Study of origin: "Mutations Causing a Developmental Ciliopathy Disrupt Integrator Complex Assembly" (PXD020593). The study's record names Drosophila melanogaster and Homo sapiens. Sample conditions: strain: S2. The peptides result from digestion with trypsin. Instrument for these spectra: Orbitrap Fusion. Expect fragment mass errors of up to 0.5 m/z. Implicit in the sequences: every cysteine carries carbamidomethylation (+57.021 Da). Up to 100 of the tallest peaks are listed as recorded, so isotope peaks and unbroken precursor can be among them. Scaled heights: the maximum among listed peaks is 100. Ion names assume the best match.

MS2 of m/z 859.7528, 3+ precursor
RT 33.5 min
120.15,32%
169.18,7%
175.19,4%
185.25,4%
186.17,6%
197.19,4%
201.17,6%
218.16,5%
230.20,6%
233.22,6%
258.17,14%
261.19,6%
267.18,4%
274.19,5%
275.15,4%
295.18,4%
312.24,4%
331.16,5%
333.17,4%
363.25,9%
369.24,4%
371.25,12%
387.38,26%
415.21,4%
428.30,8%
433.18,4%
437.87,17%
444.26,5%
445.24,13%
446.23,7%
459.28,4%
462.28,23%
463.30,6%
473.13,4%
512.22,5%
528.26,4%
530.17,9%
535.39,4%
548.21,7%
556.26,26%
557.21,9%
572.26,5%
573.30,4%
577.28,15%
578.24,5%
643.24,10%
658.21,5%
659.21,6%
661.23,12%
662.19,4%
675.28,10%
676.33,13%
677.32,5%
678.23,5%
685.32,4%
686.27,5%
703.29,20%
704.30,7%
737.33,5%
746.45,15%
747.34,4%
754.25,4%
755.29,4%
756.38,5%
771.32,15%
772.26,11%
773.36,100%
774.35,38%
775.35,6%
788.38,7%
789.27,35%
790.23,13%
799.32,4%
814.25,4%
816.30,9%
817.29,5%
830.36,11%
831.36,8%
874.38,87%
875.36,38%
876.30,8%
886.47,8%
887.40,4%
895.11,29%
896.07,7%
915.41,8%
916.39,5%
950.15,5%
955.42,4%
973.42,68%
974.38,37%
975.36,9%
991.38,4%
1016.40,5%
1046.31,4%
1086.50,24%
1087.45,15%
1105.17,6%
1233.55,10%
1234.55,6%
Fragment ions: 175.19: y1 | 363.25: y3 | 462.28: y4 | 577.28: y5 | 676.33: y6 | 773.36: y7 | 387.38: y7^2+ | 874.38: y8 | 437.87: y8^2+ | 973.42: y9 | 1086.50: y10 | 1233.55: y11 | 895.11: y16^2+ | 218.16: b2 | 433.18: b5 | 548.21: b6 | 661.23: b7 | 789.27: b8 | 1046.31: b10 | 746.45: b14^2+ | 445.24: y4-NH3 | 756.38: y7-NH3 | 530.17: b6-H2O | 643.24: b7-H2O | 771.32: b8-H2O | 120.15: imm F | 463.30: y4 iso1 | 578.24: y5 iso1 | 662.19: b7 iso1 | 677.32: y6 iso1 | 774.35: y7 iso1 | 790.23: b8 iso1 | 875.36: y8 iso1 | 974.38: y9 iso1 | 1087.45: y10 iso1 | 1234.55: y11 iso1
Top hit: GCGSADLQPCLGQFLVTPVDVTSR
P(correct): 0.99
Other candidates: none
Mods: only the fixed ones
Precursor error: +0.1 ppm
Explained intensity: 65%
Organism: Drosophila melanogaster
Neutral mass: 2576.237 Da
Order taken from the database: G1-C2, G3-A5, P9-C10, L11-Q13, T22-S23